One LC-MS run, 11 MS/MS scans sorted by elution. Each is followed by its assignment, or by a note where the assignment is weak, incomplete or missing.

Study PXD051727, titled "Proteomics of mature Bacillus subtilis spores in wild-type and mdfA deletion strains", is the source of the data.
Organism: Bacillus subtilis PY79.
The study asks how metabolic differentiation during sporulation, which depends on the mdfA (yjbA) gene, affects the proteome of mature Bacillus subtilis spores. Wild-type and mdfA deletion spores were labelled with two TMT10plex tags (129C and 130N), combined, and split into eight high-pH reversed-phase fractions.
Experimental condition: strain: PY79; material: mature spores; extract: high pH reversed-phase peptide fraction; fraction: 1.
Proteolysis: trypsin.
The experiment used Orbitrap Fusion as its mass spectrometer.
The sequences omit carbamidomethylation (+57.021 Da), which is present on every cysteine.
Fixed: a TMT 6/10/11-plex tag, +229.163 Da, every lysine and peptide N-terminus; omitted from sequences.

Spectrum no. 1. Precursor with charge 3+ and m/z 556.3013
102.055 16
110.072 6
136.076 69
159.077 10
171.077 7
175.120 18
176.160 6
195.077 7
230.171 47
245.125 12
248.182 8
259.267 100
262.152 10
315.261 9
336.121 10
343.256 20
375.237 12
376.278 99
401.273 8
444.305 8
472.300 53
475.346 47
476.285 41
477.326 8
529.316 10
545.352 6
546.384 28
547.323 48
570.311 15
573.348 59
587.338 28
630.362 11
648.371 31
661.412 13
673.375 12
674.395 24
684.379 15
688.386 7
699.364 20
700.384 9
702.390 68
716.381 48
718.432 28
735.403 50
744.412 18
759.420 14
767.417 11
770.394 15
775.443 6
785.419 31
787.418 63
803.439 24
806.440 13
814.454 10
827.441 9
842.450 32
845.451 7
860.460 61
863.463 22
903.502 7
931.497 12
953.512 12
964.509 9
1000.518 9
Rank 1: IETETGASTATISR selected as M+1 [99%]
Peaks accounted for:
102.055 16 imm. E
110.072 6 unassigned
136.076 69 unassigned
159.077 10 int(TG)
171.077 7 unassigned
175.120 18 y1
176.160 6 unassigned
195.077 7 unassigned
230.171 47 whole tag
245.125 12 y2-17
248.182 8 unassigned
259.267 100 unassigned
262.152 10 y2
315.261 9 a1
336.121 10 unassigned
343.256 20 b1
375.237 12 y3
376.278 99 unassigned
401.273 8 unassigned
444.305 8 a2
472.300 53 b2
475.346 47 unassigned
476.285 41 y4
477.326 8 unassigned
529.316 10 y5-18
545.352 6 a3
546.384 28 unassigned
547.323 48 y5
570.311 15 unassigned
573.348 59 b3
587.338 28 unassigned
630.362 11 y6-18
648.371 31 y6
661.412 13 unassigned
673.375 12 unassigned
674.395 24 a4
684.379 15 b4-18
688.386 7 unassigned
699.364 20 unassigned
700.384 9 unassigned
702.390 68 b4
716.381 48 unassigned
718.432 28 unassigned
735.403 50 y7
744.412 18 unassigned
759.420 14 unassigned
767.417 11 unassigned
770.394 15 unassigned
775.443 6 a5
785.419 31 unassigned
787.418 63 unassigned
803.439 24 b5
806.440 13 y8
814.454 10 unassigned
827.441 9 unassigned
842.450 32 b6-18
845.451 7 y9-18
860.460 61 b6
863.463 22 y9
903.502 7 a7
931.497 12 b7
953.512 12 unassigned
964.509 9 y10
1000.518 9 b8-18

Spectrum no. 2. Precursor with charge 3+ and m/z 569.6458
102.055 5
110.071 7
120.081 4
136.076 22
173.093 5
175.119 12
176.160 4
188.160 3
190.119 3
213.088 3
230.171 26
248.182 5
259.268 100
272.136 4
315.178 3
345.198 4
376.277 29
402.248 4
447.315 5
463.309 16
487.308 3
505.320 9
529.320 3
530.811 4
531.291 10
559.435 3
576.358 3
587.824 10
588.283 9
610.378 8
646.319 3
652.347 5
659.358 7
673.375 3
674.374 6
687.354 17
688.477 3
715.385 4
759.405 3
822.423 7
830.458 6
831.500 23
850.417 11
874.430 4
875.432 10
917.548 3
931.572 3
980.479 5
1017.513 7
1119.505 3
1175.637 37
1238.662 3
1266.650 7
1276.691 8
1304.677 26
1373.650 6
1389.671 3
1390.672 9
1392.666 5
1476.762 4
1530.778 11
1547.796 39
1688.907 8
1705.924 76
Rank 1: KEDVEDELNR selected as M+2 [80%]; else none of these [20%]
Peaks accounted for:
102.055 5 imm. E
110.071 7 unassigned
120.081 4 unassigned
136.076 22 unassigned
173.093 5 unassigned
175.119 12 y1
176.160 4 unassigned
188.160 3 unassigned
190.119 3 unassigned
213.088 3 unassigned
230.171 26 whole tag
248.182 5 unassigned
259.268 100 unassigned
272.136 4 y2-17
315.178 3 unassigned
345.198 4 unassigned
376.277 29 unassigned
402.248 4 y3
447.315 5 unassigned
463.309 16 unassigned
487.308 3 unassigned
505.320 9 unassigned
529.320 3 unassigned
530.811 4 unassigned
531.291 10 y4
559.435 3 a1
576.358 3 unassigned
587.824 10 b6(2+)
588.283 9 unassigned
610.378 8 unassigned
646.319 3 y5
652.347 5 b7(2+)
659.358 7 unassigned
673.375 3 unassigned
674.374 6 unassigned
687.354 17 unassigned
688.477 3 a2
715.385 4 unassigned
759.405 3 unassigned
822.423 7 unassigned
830.458 6 unassigned
831.500 23 b3
850.417 11 unassigned
874.430 4 y7
875.432 10 y7 iso1
917.548 3 unassigned
931.572 3 unassigned
980.479 5 unassigned
1017.513 7 unassigned
1119.505 3 unassigned
1175.637 37 unassigned
1238.662 3 unassigned
1266.650 7 unassigned
1276.691 8 unassigned
1304.677 26 unassigned
1373.650 6 unassigned
1389.671 3 unassigned
1390.672 9 unassigned
1392.666 5 unassigned
1476.762 4 unassigned
1530.778 11 unassigned
1547.796 39 unassigned
1688.907 8 unassigned
1705.924 76 unassigned

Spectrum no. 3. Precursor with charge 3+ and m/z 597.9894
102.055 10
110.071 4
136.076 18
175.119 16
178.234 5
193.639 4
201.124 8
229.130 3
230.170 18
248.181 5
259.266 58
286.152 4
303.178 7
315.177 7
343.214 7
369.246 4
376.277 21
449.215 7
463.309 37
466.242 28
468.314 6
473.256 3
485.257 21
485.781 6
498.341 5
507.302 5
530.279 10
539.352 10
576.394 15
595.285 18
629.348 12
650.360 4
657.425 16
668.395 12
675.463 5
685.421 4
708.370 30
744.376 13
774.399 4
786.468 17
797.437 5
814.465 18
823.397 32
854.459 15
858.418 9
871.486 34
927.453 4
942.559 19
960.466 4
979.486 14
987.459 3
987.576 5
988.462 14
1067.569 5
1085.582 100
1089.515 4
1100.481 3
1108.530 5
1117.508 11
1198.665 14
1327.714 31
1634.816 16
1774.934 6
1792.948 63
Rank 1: NEGVDNEEVISK selected as M+1 [90%]
Peaks accounted for:
102.055 10 imm. E
110.071 4 unassigned
136.076 18 unassigned
175.119 16 unassigned
178.234 5 unassigned
193.639 4 unassigned
201.124 8 unassigned
229.130 3 unassigned
230.170 18 whole tag
248.181 5 unassigned
259.266 58 unassigned
286.152 4 unassigned
303.178 7 unassigned
315.177 7 unassigned
343.214 7 unassigned
369.246 4 unassigned
376.277 21 y1
449.215 7 unassigned
463.309 37 y2
466.242 28 unassigned
468.314 6 unassigned
473.256 3 b2
485.257 21 unassigned
485.781 6 unassigned
498.341 5 unassigned
507.302 5 unassigned
530.279 10 b3
539.352 10 unassigned
576.394 15 y3
595.285 18 unassigned
629.348 12 b4
650.360 4 unassigned
657.425 16 unassigned
668.395 12 unassigned
675.463 5 y4
685.421 4 unassigned
708.370 30 unassigned
744.376 13 b5
774.399 4 unassigned
786.468 17 unassigned
797.437 5 unassigned
814.465 18 unassigned
823.397 32 unassigned
854.459 15 unassigned
858.418 9 b6
871.486 34 unassigned
927.453 4 unassigned
942.559 19 unassigned
960.466 4 unassigned
979.486 14 unassigned
987.459 3 b7
987.576 5 unassigned
988.462 14 b7 iso1
1067.569 5 unassigned
1085.582 100 unassigned
1089.515 4 unassigned
1100.481 3 unassigned
1108.530 5 unassigned
1117.508 11 unassigned
1198.665 14 unassigned
1327.714 31 unassigned
1634.816 16 unassigned
1774.934 6 unassigned
1792.948 63 unassigned

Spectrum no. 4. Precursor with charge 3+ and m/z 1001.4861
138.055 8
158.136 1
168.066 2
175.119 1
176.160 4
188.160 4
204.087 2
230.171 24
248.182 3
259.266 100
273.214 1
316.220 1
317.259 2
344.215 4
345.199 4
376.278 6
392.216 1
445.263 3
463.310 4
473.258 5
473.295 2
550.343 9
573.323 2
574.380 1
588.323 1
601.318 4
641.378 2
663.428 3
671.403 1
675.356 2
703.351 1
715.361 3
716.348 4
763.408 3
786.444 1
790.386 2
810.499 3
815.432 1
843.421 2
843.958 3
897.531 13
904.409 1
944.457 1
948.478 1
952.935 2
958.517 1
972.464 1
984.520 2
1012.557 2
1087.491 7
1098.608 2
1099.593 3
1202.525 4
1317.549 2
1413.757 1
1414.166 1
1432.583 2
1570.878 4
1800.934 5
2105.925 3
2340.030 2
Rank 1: NEQNQEDN[Deamidated]NDKDSN[Deamidated]SFISSK [50%]; else NEQNQEDN[Deamidated]N[Deamidated]DKDSNSFISSK [40%]
Peaks accounted for (top candidate):
138.055 8 unassigned
158.136 1 unassigned
168.066 2 unassigned
175.119 1 unassigned
176.160 4 unassigned
188.160 4 unassigned
204.087 2 unassigned
230.171 24 whole tag
248.182 3 unassigned
259.266 100 unassigned
273.214 1 unassigned
316.220 1 a1
317.259 2 unassigned
344.215 4 b1
345.199 4 unassigned
376.278 6 y1
392.216 1 unassigned
445.263 3 a2
463.310 4 y2
473.258 5 b2
473.295 2 unassigned
550.343 9 y3
573.323 2 a3
574.380 1 unassigned
588.323 1 int(DKD)
601.318 4 b3
641.378 2 unassigned
663.428 3 y4
671.403 1 unassigned
675.356 2 int(DKDS)
703.351 1 unassigned
715.361 3 b4
716.348 4 unassigned
763.408 3 unassigned
786.444 1 y10(2+)
790.386 2 unassigned
810.499 3 y5
815.432 1 unassigned
843.421 2 b5
843.958 3 y11(2+)
897.531 13 y6
904.409 1 unassigned
944.457 1 unassigned
948.478 1 unassigned
952.935 2 unassigned
958.517 1 unassigned
972.464 1 b6
984.520 2 unassigned
1012.557 2 y7
1087.491 7 b7
1098.608 2 unassigned
1099.593 3 y8
1202.525 4 b8
1317.549 2 unassigned
1413.757 1 unassigned
1414.166 1 unassigned
1432.583 2 unassigned
1570.878 4 unassigned
1800.934 5 y12
2105.925 3 b14
2340.030 2 b16

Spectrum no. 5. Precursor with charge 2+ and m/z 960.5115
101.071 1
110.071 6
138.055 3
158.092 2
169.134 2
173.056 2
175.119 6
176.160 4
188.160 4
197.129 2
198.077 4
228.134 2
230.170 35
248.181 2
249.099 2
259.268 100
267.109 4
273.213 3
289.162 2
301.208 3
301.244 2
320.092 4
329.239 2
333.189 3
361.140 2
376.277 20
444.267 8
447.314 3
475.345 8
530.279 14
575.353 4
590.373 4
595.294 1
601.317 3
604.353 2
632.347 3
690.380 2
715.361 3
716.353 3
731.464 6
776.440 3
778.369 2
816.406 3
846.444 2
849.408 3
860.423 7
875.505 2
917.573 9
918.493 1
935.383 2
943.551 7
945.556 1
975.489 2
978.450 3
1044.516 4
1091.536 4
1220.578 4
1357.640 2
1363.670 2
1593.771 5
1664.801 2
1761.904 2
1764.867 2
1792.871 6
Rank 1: ANDANTVEVADDVK selected as M+1 [99%]
Peaks accounted for:
101.071 1 unassigned
110.071 6 unassigned
138.055 3 unassigned
158.092 2 unassigned
169.134 2 unassigned
173.056 2 unassigned
175.119 6 unassigned
176.160 4 unassigned
188.160 4 unassigned
197.129 2 unassigned
198.077 4 unassigned
228.134 2 unassigned
230.170 35 whole tag
248.181 2 unassigned
249.099 2 unassigned
259.268 100 unassigned
267.109 4 unassigned
273.213 3 a1
289.162 2 unassigned
301.208 3 b1
301.244 2 unassigned
320.092 4 unassigned
329.239 2 unassigned
333.189 3 unassigned
361.140 2 unassigned
376.277 20 y1
444.267 8 unassigned
447.314 3 unassigned
475.345 8 y2
530.279 14 b3
575.353 4 unassigned
590.373 4 y3
595.294 1 unassigned
601.317 3 b4
604.353 2 unassigned
632.347 3 unassigned
690.380 2 unassigned
715.361 3 b5
716.353 3 unassigned
731.464 6 unassigned
776.440 3 y5
778.369 2 unassigned
816.406 3 b6
846.444 2 unassigned
849.408 3 unassigned
860.423 7 unassigned
875.505 2 y6
917.573 9 unassigned
918.493 1 unassigned
935.383 2 unassigned
943.551 7 unassigned
945.556 1 unassigned
975.489 2 unassigned
978.450 3 unassigned
1044.516 4 b8
1091.536 4 unassigned
1220.578 4 unassigned
1357.640 2 unassigned
1363.670 2 unassigned
1593.771 5 unassigned
1664.801 2 unassigned
1761.904 2 unassigned
1764.867 2 unassigned
1792.871 6 unassigned

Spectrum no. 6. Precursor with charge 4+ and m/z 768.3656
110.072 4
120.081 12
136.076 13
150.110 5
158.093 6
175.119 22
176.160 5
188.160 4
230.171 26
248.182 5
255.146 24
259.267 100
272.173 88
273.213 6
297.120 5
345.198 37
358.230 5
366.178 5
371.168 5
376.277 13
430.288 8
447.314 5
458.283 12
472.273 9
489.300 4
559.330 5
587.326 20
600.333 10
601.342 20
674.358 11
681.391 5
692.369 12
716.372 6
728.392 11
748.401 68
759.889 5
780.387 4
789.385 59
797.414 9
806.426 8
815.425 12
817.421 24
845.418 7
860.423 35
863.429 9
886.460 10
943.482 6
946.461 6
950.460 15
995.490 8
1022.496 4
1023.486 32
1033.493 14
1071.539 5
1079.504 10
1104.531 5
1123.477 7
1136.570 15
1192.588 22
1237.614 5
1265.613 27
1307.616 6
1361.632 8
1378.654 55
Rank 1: QNQQSAGQQGQFGTEFASETDAQQVR selected as M+1 [95%]
Peaks accounted for:
110.072 4 unassigned
120.081 12 imm. F
136.076 13 unassigned
150.110 5 unassigned
158.093 6 y1-17
175.119 22 y1
176.160 5 unassigned
188.160 4 unassigned
230.171 26 whole tag
248.182 5 unassigned
255.146 24 unassigned
259.267 100 unassigned
272.173 88 unassigned
273.213 6 unassigned
297.120 5 unassigned
345.198 37 unassigned
358.230 5 b1
366.178 5 unassigned
371.168 5 unassigned
376.277 13 unassigned
430.288 8 unassigned
447.314 5 unassigned
458.283 12 unassigned
472.273 9 b2
489.300 4 unassigned
559.330 5 unassigned
587.326 20 unassigned
600.333 10 b3
601.342 20 y5
674.358 11 unassigned
681.391 5 unassigned
692.369 12 unassigned
716.372 6 y6
728.392 11 b4
748.401 68 unassigned
759.889 5 unassigned
780.387 4 unassigned
789.385 59 unassigned
797.414 9 b5-18
806.426 8 unassigned
815.425 12 b5
817.421 24 y7
845.418 7 unassigned
860.423 35 unassigned
863.429 9 unassigned
886.460 10 b6
943.482 6 b7
946.461 6 y8
950.460 15 unassigned
995.490 8 unassigned
1022.496 4 unassigned
1023.486 32 unassigned
1033.493 14 y9
1071.539 5 b8
1079.504 10 unassigned
1104.531 5 y10
1123.477 7 unassigned
1136.570 15 unassigned
1192.588 22 unassigned
1237.614 5 unassigned
1265.613 27 unassigned
1307.616 6 unassigned
1361.632 8 unassigned
1378.654 55 unassigned

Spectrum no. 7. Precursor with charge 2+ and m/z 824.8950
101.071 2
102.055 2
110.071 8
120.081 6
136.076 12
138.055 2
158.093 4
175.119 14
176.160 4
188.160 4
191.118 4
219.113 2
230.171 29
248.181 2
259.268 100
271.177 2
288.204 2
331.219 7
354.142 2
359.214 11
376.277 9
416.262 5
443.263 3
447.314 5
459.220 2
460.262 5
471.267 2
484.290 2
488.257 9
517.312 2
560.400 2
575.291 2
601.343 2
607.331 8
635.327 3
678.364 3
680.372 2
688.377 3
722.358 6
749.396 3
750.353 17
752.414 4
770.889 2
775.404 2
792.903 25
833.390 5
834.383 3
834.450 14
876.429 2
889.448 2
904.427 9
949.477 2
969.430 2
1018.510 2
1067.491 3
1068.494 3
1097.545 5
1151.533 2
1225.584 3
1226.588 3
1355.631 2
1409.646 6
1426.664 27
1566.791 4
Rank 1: EEFDM[Oxidation]AYTQLR selected as M+1 [99%]
Peaks accounted for:
101.071 2 imm. Q
102.055 2 imm. E
110.071 8 unassigned
120.081 6 imm. F
136.076 12 imm. Y
138.055 2 unassigned
158.093 4 y1-17
175.119 14 y1
176.160 4 unassigned
188.160 4 unassigned
191.118 4 unassigned
219.113 2 unassigned
230.171 29 whole tag
248.181 2 unassigned
259.268 100 unassigned
271.177 2 y2-17
288.204 2 y2
331.219 7 a1
354.142 2 unassigned
359.214 11 b1
376.277 9 unassigned
416.262 5 y3
443.263 3 unassigned
447.314 5 unassigned
459.220 2 unassigned
460.262 5 a2
471.267 2 unassigned
484.290 2 unassigned
488.257 9 b2
517.312 2 y4
560.400 2 unassigned
575.291 2 unassigned
601.343 2 unassigned
607.331 8 a3
635.327 3 b3
678.364 3 unassigned
680.372 2 y5
688.377 3 unassigned
722.358 6 a4
749.396 3 unassigned
750.353 17 b4
752.414 4 unassigned
770.889 2 unassigned
775.404 2 unassigned
792.903 25 unassigned
833.390 5 b5-64
834.383 3 unassigned
834.450 14 y7-64
876.429 2 unassigned
889.448 2 unassigned
904.427 9 b6-64
949.477 2 y8-64
969.430 2 unassigned
1018.510 2 unassigned
1067.491 3 b7-64
1068.494 3 b7-64 iso1
1097.545 5 unassigned
1151.533 2 unassigned
1225.584 3 y10-64
1226.588 3 y10-64 iso1
1355.631 2 unassigned
1409.646 6 unassigned
1426.664 27 unassigned
1566.791 4 unassigned

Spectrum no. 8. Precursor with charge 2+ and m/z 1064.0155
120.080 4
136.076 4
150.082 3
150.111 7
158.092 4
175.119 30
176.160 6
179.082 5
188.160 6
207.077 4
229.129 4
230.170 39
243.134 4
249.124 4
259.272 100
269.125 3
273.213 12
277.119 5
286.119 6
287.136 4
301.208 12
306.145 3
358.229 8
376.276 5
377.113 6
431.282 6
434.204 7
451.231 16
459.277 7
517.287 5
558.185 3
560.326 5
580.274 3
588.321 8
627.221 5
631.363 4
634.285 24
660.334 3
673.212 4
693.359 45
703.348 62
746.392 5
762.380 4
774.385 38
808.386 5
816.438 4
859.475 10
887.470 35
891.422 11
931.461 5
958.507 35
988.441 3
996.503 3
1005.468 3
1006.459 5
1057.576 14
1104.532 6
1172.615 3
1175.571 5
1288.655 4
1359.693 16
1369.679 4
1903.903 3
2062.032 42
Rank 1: AGTEDALAVNM[Oxidation]DLEFER selected as M+1 [90%]; else AGTEDALAVN[Deamidated]M[Oxidation]DLEFER [5%]
Peaks accounted for (top candidate):
120.080 4 imm. F
136.076 4 unassigned
150.082 3 unassigned
150.111 7 unassigned
158.092 4 y1-17
175.119 30 y1
176.160 6 unassigned
179.082 5 unassigned
188.160 6 unassigned
207.077 4 unassigned
229.129 4 unassigned
230.170 39 whole tag
243.134 4 int(LE)
249.124 4 int(EF-28)
259.272 100 unassigned
269.125 3 unassigned
273.213 12 a1
277.119 5 int(EF)
286.119 6 unassigned
287.136 4 y2-17
301.208 12 b1
306.145 3 unassigned
358.229 8 b2
376.276 5 unassigned
377.113 6 int(NM[Oxidation]D)
431.282 6 a3
434.204 7 y3-17
451.231 16 y3
459.277 7 b3
517.287 5 unassigned
558.185 3 unassigned
560.326 5 a4
580.274 3 y4
588.321 8 b4
627.221 5 unassigned
631.363 4 unassigned
634.285 24 unassigned
660.334 3 unassigned
673.212 4 unassigned
693.359 45 y5
703.348 62 b5
746.392 5 a6
762.380 4 unassigned
774.385 38 b6
808.386 5 y6
816.438 4 unassigned
859.475 10 a7
887.470 35 b7
891.422 11 y7-64
931.461 5 unassigned
958.507 35 b8
988.441 3 unassigned
996.503 3 unassigned
1005.468 3 y8-64
1006.459 5 unassigned
1057.576 14 b9
1104.532 6 y9-64
1172.615 3 unassigned
1175.571 5 y10-64
1288.655 4 y11-64
1359.693 16 y12-64
1369.679 4 b12-64
1903.903 3 unassigned
2062.032 42 unassigned

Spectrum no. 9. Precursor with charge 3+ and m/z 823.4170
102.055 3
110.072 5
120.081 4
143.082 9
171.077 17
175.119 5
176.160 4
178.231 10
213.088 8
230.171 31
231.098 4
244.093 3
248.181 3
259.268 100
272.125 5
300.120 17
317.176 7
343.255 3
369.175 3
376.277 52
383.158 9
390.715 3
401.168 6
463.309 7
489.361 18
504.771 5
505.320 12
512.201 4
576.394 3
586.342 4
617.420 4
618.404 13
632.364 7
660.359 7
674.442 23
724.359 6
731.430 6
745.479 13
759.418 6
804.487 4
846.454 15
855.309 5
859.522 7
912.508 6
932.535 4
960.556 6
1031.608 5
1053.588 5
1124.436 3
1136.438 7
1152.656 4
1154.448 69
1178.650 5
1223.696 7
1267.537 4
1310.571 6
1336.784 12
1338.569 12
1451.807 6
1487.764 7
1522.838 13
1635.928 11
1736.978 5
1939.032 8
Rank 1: LNSSTNLTEDDDQWLEK selected as M+2 [90%]
Peaks accounted for:
102.055 3 imm. E
110.072 5 unassigned
120.081 4 unassigned
143.082 9 unassigned
171.077 17 unassigned
175.119 5 unassigned
176.160 4 unassigned
178.231 10 unassigned
213.088 8 unassigned
230.171 31 whole tag
231.098 4 unassigned
244.093 3 unassigned
248.181 3 unassigned
259.268 100 unassigned
272.125 5 unassigned
300.120 17 unassigned
317.176 7 unassigned
343.255 3 b1
369.175 3 unassigned
376.277 52 y1
383.158 9 unassigned
390.715 3 unassigned
401.168 6 unassigned
463.309 7 unassigned
489.361 18 unassigned
504.771 5 unassigned
505.320 12 y2
512.201 4 unassigned
576.394 3 unassigned
586.342 4 unassigned
617.420 4 unassigned
618.404 13 y3
632.364 7 unassigned
660.359 7 unassigned
674.442 23 unassigned
724.359 6 unassigned
731.430 6 unassigned
745.479 13 unassigned
759.418 6 unassigned
804.487 4 y4
846.454 15 b6
855.309 5 unassigned
859.522 7 unassigned
912.508 6 unassigned
932.535 4 y5
960.556 6 unassigned
1031.608 5 unassigned
1053.588 5 unassigned
1124.436 3 unassigned
1136.438 7 unassigned
1152.656 4 unassigned
1154.448 69 unassigned
1178.650 5 unassigned
1223.696 7 unassigned
1267.537 4 unassigned
1310.571 6 unassigned
1336.784 12 unassigned
1338.569 12 unassigned
1451.807 6 unassigned
1487.764 7 unassigned
1522.838 13 unassigned
1635.928 11 unassigned
1736.978 5 unassigned
1939.032 8 unassigned

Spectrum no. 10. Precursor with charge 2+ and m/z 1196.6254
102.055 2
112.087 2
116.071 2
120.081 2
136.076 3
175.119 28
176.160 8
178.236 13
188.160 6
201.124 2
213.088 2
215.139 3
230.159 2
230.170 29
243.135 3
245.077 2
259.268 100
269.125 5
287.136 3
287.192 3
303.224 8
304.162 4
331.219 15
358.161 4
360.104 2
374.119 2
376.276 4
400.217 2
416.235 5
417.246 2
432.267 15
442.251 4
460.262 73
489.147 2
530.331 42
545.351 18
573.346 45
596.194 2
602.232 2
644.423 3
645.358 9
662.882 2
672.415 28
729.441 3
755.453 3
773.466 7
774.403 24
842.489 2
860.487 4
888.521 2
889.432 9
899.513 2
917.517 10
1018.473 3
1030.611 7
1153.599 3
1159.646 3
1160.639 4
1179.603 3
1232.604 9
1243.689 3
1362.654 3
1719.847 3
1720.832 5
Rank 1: TEIVTSGLETIEDEDLIER selected as M+1 [99%]
Peaks accounted for:
102.055 2 imm. E
112.087 2 imm. R-17
116.071 2 unassigned
120.081 2 unassigned
136.076 3 unassigned
175.119 28 y1
176.160 8 unassigned
178.236 13 unassigned
188.160 6 unassigned
201.124 2 int(VT)
213.088 2 unassigned
215.139 3 int(TI)
230.159 2 unassigned
230.170 29 whole tag
243.135 3 int(EI)
245.077 2 int(ED)
259.268 100 unassigned
269.125 5 unassigned
287.136 3 y2-17
287.192 3 unassigned
303.224 8 a1
304.162 4 y2
331.219 15 b1
358.161 4 int(IED)
360.104 2 int(DED)
374.119 2 int(EDE)
376.276 4 unassigned
400.217 2 y3-17
416.235 5 unassigned
417.246 2 y3
432.267 15 a2
442.251 4 b2-18
460.262 73 b2
489.147 2 int(EDED)
530.331 42 y4
545.351 18 a3
573.346 45 b3
596.194 2 unassigned
602.232 2 unassigned
644.423 3 a4
645.358 9 y5
662.882 2 unassigned
672.415 28 b4
729.441 3 unassigned
755.453 3 b5-18
773.466 7 b5
774.403 24 y6
842.489 2 b6-18
860.487 4 b6
888.521 2 unassigned
889.432 9 y7
899.513 2 b7-18
917.517 10 b7
1018.473 3 y8
1030.611 7 b8
1153.599 3 unassigned
1159.646 3 b9
1160.639 4 unassigned
1179.603 3 unassigned
1232.604 9 y10
1243.689 3 unassigned
1362.654 3 unassigned
1719.847 3 y15
1720.832 5 unassigned

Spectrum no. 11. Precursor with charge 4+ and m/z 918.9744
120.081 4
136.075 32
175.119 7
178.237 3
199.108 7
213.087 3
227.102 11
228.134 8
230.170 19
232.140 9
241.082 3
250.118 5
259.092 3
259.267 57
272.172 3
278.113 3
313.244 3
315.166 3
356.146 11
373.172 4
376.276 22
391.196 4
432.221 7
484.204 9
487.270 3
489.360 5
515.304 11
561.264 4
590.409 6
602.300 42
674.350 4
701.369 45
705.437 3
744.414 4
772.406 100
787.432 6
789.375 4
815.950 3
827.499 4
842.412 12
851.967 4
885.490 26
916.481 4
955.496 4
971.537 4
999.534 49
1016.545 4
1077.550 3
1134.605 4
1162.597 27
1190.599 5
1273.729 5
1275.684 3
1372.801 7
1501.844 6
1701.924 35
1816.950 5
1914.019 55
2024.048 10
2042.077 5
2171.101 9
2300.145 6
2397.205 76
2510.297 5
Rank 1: EGADVAINYLPEEQPDAEEVKELIEAEGR selected as M+1 [99%]
Peaks accounted for:
120.081 4 unassigned
136.075 32 imm. Y
175.119 7 y1
178.237 3 unassigned
199.108 7 int(PE-28)
213.087 3 int(PD)
227.102 11 int(PE)
228.134 8 int(IN)
230.170 19 whole tag
232.140 9 y2
241.082 3 int(EE-18)
250.118 5 int(NY-28)
259.092 3 int(EE)
259.267 57 unassigned
272.172 3 unassigned
278.113 3 int(NY)
313.244 3 unassigned
315.166 3 unassigned
356.146 11 int(PEE)
373.172 4 unassigned
376.276 22 unassigned
391.196 4 int(INY)
432.221 7 y4
484.204 9 int(PEEQ)
487.270 3 b3
489.360 5 unassigned
515.304 11 unassigned
561.264 4 y5
590.409 6 unassigned
602.300 42 b4
674.350 4 y6
701.369 45 b5
705.437 3 unassigned
744.414 4 a6
772.406 100 b6
787.432 6 y7
789.375 4 unassigned
815.950 3 y12(2+)
827.499 4 unassigned
842.412 12 unassigned
851.967 4 unassigned
885.490 26 b7
916.481 4 y8
955.496 4 unassigned
971.537 4 a8
999.534 49 b8
1016.545 4 unassigned
1077.550 3 y17-17(2+)
1134.605 4 a9
1162.597 27 b9
1190.599 5 y19-17(2+)
1273.729 5 y9
1275.684 3 b10
1372.801 7 y10
1501.844 6 y11
1701.924 35 y13
1816.950 5 y14
1914.019 55 y15
2024.048 10 y16-18
2042.077 5 y16
2171.101 9 y17
2300.145 6 y18
2397.205 76 y19
2510.297 5 y20